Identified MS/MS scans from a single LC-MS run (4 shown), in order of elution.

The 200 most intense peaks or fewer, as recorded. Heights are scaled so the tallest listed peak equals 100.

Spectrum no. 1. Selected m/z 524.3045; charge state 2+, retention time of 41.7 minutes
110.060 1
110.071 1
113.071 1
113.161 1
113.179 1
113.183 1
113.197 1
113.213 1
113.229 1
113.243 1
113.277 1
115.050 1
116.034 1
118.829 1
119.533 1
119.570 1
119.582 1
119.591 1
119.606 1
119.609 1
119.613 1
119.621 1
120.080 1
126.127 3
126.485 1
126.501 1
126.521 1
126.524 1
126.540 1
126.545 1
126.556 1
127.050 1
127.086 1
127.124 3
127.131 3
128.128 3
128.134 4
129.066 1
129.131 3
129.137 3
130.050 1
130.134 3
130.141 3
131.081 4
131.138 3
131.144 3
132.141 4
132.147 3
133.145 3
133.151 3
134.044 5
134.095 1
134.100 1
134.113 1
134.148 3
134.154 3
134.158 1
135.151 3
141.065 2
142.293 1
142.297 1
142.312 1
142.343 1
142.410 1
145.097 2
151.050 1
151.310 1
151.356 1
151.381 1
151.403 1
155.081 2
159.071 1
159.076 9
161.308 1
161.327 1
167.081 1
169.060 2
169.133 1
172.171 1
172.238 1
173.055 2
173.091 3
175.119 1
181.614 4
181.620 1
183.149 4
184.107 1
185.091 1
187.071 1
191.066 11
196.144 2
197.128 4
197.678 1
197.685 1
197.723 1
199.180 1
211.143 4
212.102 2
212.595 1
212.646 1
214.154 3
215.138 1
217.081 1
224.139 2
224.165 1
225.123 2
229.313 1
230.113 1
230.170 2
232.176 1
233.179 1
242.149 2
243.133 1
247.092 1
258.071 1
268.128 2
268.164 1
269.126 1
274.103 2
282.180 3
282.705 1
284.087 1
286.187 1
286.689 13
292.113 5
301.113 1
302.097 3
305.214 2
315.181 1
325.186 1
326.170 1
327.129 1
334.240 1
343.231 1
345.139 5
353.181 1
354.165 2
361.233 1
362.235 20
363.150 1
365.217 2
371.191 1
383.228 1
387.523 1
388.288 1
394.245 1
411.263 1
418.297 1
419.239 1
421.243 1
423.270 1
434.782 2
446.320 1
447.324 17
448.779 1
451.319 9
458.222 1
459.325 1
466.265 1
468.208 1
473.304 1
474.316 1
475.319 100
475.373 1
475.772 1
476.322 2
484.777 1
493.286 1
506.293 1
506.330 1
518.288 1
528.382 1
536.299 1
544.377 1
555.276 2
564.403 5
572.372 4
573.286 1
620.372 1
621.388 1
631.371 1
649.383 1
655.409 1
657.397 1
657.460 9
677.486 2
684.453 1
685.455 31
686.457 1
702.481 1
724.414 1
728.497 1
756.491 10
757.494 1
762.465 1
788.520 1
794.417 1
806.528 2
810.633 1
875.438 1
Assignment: [+304.2071]-GIPLATGD - 99%
Annotation: 475.319 b2, 685.455 b4, 362.235 b1, 447.324 a2, 191.066 y2, 756.491 b5, 159.076 internal-TG, 657.460 a4, 345.139 y4-H2O, 292.113 y3, 131.081 internal-TG-CO, 211.143 internal-IP, 183.149 internal-IP-CO, 572.372 b3, 128.134 reporter ion, 132.141 reporter ion, 127.131 reporter ion, 126.127 reporter ion, 134.148 reporter ion, 134.154 reporter ion, 132.147 reporter ion, 133.145 reporter ion, 131.138 reporter ion, 129.131 reporter ion, 131.144 reporter ion, 282.180 internal-PLA, 173.091 internal-AT, 135.151 reporter ion, 130.134 reporter ion, 127.124 reporter ion, 129.137 reporter ion, 130.141 reporter ion, 128.128 reporter ion, 133.151 reporter ion, 173.055 y2-H2O, 155.081 internal-AT-H2O, 274.103 y3-H2O, 145.097 internal-AT-CO, 141.065 internal-TG-H2O, 555.276 y6-H2O, 305.214 whole tag, 476.322 b2 isotope, 212.102 internal-ATG-H2O, 728.497 a5, 334.240 a1, 573.286 y6, 458.222 y5-H2O, 116.034 y1-H2O, 686.457 b4 isotope, 544.377 a3, 363.150 y4, 230.113 internal-ATG, 383.228 internal-PLAT, 134.158 reporter ion, 757.494 b5 isotope

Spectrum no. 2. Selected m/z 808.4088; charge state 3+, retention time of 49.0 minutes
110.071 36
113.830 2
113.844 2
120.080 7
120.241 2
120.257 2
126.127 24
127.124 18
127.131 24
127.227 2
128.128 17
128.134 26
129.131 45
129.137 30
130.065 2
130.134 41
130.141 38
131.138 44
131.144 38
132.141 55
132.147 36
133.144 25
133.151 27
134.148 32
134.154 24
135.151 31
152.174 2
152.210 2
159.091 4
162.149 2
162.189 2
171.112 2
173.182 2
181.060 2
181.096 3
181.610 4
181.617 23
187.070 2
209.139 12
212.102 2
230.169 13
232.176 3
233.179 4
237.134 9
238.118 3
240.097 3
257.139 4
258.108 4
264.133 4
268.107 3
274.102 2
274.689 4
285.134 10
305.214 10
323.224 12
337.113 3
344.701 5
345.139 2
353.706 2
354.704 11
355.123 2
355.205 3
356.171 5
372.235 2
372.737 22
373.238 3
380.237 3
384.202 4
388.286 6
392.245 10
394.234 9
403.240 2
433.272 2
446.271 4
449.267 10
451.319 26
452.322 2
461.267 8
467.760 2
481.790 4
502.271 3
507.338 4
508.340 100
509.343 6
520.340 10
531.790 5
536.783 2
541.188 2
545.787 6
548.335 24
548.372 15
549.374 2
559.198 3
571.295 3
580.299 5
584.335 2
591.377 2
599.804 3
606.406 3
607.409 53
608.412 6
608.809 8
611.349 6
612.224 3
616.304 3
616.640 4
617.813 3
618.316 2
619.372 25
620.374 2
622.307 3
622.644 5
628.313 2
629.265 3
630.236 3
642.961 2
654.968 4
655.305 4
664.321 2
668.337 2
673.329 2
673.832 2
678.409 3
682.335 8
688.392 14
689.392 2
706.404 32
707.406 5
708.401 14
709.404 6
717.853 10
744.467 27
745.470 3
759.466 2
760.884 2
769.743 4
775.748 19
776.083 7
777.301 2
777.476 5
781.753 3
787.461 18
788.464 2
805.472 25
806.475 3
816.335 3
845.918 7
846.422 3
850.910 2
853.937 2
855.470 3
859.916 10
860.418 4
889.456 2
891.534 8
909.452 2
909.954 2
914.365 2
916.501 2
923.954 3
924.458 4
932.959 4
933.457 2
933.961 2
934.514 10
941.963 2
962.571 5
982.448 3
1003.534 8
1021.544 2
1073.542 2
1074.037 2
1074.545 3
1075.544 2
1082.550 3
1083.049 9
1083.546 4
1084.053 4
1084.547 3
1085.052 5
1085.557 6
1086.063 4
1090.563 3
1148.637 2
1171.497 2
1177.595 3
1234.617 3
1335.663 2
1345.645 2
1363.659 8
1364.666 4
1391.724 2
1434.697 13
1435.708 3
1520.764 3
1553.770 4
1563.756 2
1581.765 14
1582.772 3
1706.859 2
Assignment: [+304.2071]-SGVASVES[+79.9663]SSGEAFHVGK[+304.2071] - 85%; else [+304.2071]-SGVASVESS[+79.9663]SGEAFHVGK[+304.2071] - 10%
Too few site-determining ions to place the modification firmly.
Annotation for the leading candidate: 508.340 y2, 132.141 reporter ion, 607.409 y3, 129.131 reporter ion, 131.138 reporter ion, 130.134 reporter ion, 130.141 reporter ion, 131.144 reporter ion, 132.147 reporter ion, 110.071 imm. H, 706.404 b5, 134.148 reporter ion, 135.151 reporter ion, 129.137 reporter ion, 744.467 y4, 133.151 reporter ion, 128.134 reporter ion, 451.319 y1, 805.472 b6, 133.144 reporter ion, 619.372 b4, 126.127 reporter ion, 134.154 reporter ion, 127.131 reporter ion, 548.335 b3, 372.737 y4^2+, 775.748 p-H3PO4^3+, 127.124 reporter ion, 787.461 b6-H2O, 128.128 reporter ion, 1581.765 b14-H3PO4, 688.392 b5-H2O, 1434.697 b13-H3PO4, 209.139 internal-HV-CO, 934.514 b7, 305.214 whole tag, 392.245 b1, 285.134 internal-FH, 859.916 b15-H3PO4^2+, 520.340 a3, 449.267 b2, 237.134 internal-HV, 891.534 y5, 1003.534 b8-H3PO4, 1363.659 b12-H3PO4, 120.080 imm. F, 776.083 p-H3PO4^3+ isotope, 509.343 y2 isotope, 608.412 y3 isotope, 777.476 a6, 962.571 y6, 356.171 internal-AFH, 707.406 b5 isotope, 257.139 internal-FH-CO, 481.790 y6^2+, 258.108 internal-GEA, 860.418 b15-H3PO4^2+ isotope, 446.271 y5^2+, 1364.666 b12-H3PO4 isotope, 384.202 internal-FHV, 1520.764 y12-H3PO4, 1177.595 b10-H3PO4, 1435.708 b13-H3PO4 isotope, 1090.563 b9-H3PO4, 806.475 b6 isotope, 240.097 internal-GEA-H2O, 678.409 a5, 373.238 y4^2+ isotope, 1582.772 b14-H3PO4 isotope, 745.470 y4 isotope, 1234.617 b11-H3PO4, 620.374 b4 isotope, 916.501 b7-H2O, 689.392 b5-H2O isotope, 187.070 internal-GE, 760.884 y12-H3PO4^2+, 274.102 internal-SGE, 909.954 b16-H3PO4^2+ isotope, 788.464 b6-H2O isotope, 1706.859 y14-H3PO4, 909.452 b16-H3PO4^2+, 889.456 y15-H3PO4^2+, 452.322 y1 isotope, 1391.724 y11-H3PO4, 853.937 y14-H3PO4^2+, 171.112 internal-VA, 591.377 a4, 1148.637 y8, 345.139 internal-SGEA

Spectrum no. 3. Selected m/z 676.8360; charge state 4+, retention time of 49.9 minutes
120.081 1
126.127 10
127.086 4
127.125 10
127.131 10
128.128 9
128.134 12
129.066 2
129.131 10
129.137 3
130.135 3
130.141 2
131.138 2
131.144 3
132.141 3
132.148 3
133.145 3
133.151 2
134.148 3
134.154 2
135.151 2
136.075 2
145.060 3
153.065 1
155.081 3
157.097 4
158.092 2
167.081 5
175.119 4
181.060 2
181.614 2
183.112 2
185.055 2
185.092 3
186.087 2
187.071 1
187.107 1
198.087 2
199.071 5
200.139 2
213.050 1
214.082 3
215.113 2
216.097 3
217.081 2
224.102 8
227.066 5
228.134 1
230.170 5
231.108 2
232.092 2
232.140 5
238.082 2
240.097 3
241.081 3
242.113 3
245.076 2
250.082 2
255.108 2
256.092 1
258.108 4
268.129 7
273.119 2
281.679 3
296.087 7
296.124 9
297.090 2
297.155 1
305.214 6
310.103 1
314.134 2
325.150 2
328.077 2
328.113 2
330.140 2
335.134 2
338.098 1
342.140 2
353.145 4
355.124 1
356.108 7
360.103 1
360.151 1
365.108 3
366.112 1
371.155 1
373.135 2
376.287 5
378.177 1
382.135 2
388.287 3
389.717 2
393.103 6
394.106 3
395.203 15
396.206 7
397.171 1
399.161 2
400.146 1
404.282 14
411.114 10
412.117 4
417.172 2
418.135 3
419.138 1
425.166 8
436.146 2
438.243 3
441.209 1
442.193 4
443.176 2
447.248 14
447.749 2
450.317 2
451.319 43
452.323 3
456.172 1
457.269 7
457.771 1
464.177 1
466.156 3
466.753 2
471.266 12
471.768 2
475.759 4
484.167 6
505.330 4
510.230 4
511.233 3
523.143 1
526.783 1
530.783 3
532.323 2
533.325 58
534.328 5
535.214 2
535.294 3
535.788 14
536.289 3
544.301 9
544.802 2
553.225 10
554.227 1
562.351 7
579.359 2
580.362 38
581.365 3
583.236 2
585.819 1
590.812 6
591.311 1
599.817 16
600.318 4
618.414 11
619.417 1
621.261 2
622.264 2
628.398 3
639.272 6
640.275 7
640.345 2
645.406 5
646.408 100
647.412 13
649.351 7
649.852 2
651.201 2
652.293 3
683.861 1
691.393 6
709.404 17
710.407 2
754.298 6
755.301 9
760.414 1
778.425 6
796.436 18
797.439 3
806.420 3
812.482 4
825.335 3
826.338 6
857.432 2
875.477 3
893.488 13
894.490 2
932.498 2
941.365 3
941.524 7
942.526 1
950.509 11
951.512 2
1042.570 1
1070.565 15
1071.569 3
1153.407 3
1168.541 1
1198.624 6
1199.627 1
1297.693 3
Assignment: [+304.2071]-VELPS[+79.9663]EEQVSGSQGPSEEK[+304.2071] - 99%
Annotation: 646.408 b3, 533.325 b2, 451.319 y1, 580.362 y2, 796.436 y4, 709.404 y3, 1070.565 b7-H3PO4, 404.282 b1, 447.248 y5^2+, 893.488 y5, 647.412 b3 isotope, 128.134 reporter ion, 950.509 y6, 618.414 a3, 127.131 reporter ion, 127.125 reporter ion, 129.131 reporter ion, 126.127 reporter ion, 128.128 reporter ion, 296.124 internal-PSE-H2O, 224.102 internal-GPS-H2O, 941.524 b6-H3PO4, 562.351 y2-H2O, 1198.624 b8-H3PO4, 691.393 y3-H2O, 305.214 whole tag, 778.425 y4-H2O, 199.071 internal-SE-H2O, 534.328 b2 isotope, 167.081 internal-PS-H2O, 376.287 a1, 157.097 internal-PS-CO, 475.759 y6^2+, 258.108 internal-EQ, 127.086 internal-GP-CO, 505.330 a2, 812.482 b5-H3PO4, 185.092 internal-PS, 581.365 y2 isotope, 438.243 y5-H2O^2+, 281.679 y2-H2O^2+, 242.113 internal-GPS, 1071.569 b7-H3PO4 isotope, 155.081 internal-GP, 240.097 internal-EQ-H2O, 133.145 reporter ion, 452.323 y1 isotope, 628.398 b3-H2O, 216.097 internal-SQ, 134.148 reporter ion, 797.439 y4 isotope, 132.141 reporter ion, 130.135 reporter ion, 132.148 reporter ion, 131.144 reporter ion, 875.477 y5-H2O, 530.783 y7-H2O^2+, 1297.693 b9-H3PO4, 129.137 reporter ion, 214.082 internal-SGS-H2O, 145.060 internal-SG, 134.154 reporter ion, 314.134 internal-PSE, 133.151 reporter ion, 158.092 internal-QG-CO, 932.498 y6-H2O, 198.087 internal-SQ-H2O, 131.138 reporter ion, 217.081 internal-SE, 894.490 y5 isotope, 135.151 reporter ion, 447.749 y5^2+ isotope, 710.407 y3 isotope, 130.141 reporter ion, 273.119 internal-GSQ, 651.201 internal-PS[+79.9663]EEQ, 255.108 internal-GSQ-H2O, 951.512 y6 isotope, 200.139 internal-QV-CO, 330.140 internal-GSQG, 186.087 internal-QG, 466.753 y6-H2O^2+, 443.176 internal-PSEE, 232.092 internal-SGS, 389.717 y4-H2O^2+, 523.143 internal-PS[+79.9663]EE, 1199.627 b8-H3PO4 isotope, 619.417 a3 isotope, 360.151 internal-SGSQ, 371.155 internal-GPSE, 1168.541 b7, 942.526 b6-H3PO4 isotope, 228.134 internal-QV, 187.107 internal-VS

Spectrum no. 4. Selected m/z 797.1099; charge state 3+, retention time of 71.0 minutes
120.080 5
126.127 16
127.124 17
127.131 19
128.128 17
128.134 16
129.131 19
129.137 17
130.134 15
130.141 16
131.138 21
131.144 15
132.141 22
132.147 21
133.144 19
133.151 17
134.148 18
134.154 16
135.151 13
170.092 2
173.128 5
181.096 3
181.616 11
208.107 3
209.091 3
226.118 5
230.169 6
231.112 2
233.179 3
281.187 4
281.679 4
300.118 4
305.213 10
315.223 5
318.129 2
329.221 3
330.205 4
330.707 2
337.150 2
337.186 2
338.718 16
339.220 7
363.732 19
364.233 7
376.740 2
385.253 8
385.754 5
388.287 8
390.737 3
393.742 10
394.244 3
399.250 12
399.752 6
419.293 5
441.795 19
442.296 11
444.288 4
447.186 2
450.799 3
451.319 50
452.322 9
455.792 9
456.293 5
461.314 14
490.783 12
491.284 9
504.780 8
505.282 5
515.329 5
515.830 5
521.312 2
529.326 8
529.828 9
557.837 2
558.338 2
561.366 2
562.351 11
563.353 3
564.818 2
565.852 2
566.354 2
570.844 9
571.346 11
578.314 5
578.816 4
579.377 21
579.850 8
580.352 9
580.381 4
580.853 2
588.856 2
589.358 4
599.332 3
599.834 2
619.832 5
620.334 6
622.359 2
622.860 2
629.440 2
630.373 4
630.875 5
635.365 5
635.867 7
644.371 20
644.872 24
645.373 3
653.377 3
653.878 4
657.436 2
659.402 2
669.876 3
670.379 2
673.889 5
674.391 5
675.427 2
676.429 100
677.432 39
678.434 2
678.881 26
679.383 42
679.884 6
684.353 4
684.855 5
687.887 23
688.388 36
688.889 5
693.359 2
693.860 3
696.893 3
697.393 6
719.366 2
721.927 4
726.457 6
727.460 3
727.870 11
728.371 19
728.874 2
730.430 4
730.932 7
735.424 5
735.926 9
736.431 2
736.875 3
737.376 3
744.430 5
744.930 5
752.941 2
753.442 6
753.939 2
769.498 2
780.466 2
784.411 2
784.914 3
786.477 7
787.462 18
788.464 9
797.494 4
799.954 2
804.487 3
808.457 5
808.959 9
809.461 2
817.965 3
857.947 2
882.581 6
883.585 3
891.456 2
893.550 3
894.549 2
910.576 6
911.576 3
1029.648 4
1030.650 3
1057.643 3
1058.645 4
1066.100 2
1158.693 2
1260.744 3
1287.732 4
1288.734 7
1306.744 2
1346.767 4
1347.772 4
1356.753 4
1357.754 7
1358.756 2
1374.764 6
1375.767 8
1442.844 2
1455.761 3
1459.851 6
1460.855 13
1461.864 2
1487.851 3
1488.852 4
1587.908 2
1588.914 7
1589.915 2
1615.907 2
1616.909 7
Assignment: [+304.2071]-RPVS[+79.9663]AIFTESIQPQK[+304.2071] - 99%
Annotation: 676.429 y3, 451.319 y1, 677.432 y3 isotope, 688.388 b10-H3PO4^2+ isotope, 644.872 b9-H3PO4^2+ isotope, 687.887 b10-H3PO4^2+, 132.141 reporter ion, 579.377 y2, 132.147 reporter ion, 131.138 reporter ion, 644.371 b9-H3PO4^2+, 363.732 b4-H3PO4^2+, 133.144 reporter ion, 127.131 reporter ion, 129.131 reporter ion, 787.462 y4-NH3, 134.148 reporter ion, 133.151 reporter ion, 128.128 reporter ion, 129.137 reporter ion, 127.124 reporter ion, 130.141 reporter ion, 134.154 reporter ion, 128.134 reporter ion, 338.718 y3^2+, 126.127 reporter ion, 130.134 reporter ion, 131.144 reporter ion, 461.314 b1, 135.151 reporter ion, 399.250 b5-H3PO4^2+, 562.351 y2-NH3, 727.870 b10-H2O^2+, 305.213 whole tag, 452.322 y1 isotope, 808.959 b12-H3PO4^2+ isotope, 529.828 b7-H3PO4^2+ isotope, 455.792 b6-H3PO4^2+, 580.352 b8-H3PO4^2+ isotope, 788.464 y4-NH3 isotope, 579.850 b8-H3PO4^2+, 529.326 b7-H3PO4^2+, 504.780 b6^2+, 1375.767 b10-H3PO4 isotope, 786.477 y4-H2O, 339.220 y3^2+ isotope, 364.233 b4-H3PO4^2+ isotope, 399.752 b5-H3PO4^2+ isotope, 726.457 b4-H3PO4, 910.576 b6-H3PO4, 1374.764 b10-H3PO4, 620.334 b8-H2O^2+ isotope, 619.832 b8-H2O^2+, 688.889 b10-H3PO4^2+ 2nd isotope, 808.457 b12-H3PO4^2+, 744.930 b11-H3PO4^2+ isotope, 578.314 b7^2+, 120.080 imm. F, 505.282 b6^2+ isotope, 684.855 b9-H2O^2+ isotope, 226.118 internal-QP, 456.293 b6-H3PO4^2+ isotope, 744.430 b11-H3PO4^2+, 578.816 b7^2+ isotope, 281.679 y2-NH3^2+, 300.118 internal-TES-H2O, 1287.732 b9-H3PO4, 1488.852 b11-H3PO4 isotope, 580.381 y2 isotope, 684.353 b9-H2O^2+, 330.205 y3-NH3^2+, 693.860 b9^2+ isotope, 329.221 b3^2+, 911.576 b6-H3PO4 isotope, 645.373 b9-H3PO4^2+ 2nd isotope, 804.487 y4, 1487.851 b11-H3PO4, 736.875 b10^2+, 737.376 b10^2+ isotope, 1057.643 b7-H3PO4, 563.353 y2-NH3 isotope, 784.914 b11-H2O^2+ isotope, 727.460 b4-H3PO4 isotope, 809.461 b12-H3PO4^2+ 2nd isotope, 678.434 y3 2nd isotope, 657.436 b3, 629.440 a3, 693.359 b9^2+, 1158.693 b8-H3PO4, 330.707 y3-NH3^2+ isotope, 1615.907 b12-H3PO4, 561.366 y2-H2O, 659.402 y3-NH3, 580.853 b8-H3PO4^2+ 2nd isotope, 784.411 b11-H2O^2+, 318.129 internal-TES

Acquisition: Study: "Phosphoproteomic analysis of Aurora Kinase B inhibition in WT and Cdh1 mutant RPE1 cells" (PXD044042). This one is from Homo sapiens. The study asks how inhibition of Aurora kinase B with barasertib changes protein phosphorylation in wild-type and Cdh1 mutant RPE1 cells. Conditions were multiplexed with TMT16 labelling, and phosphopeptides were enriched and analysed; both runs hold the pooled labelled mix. Recorded for this sample: strain: RPE1; material: cells; tmt mix: wild type and Cdh1 mutant, barasertib and untreated. Protein digestion was performed with trypsin. Setup: Orbitrap Eclipse, HCD.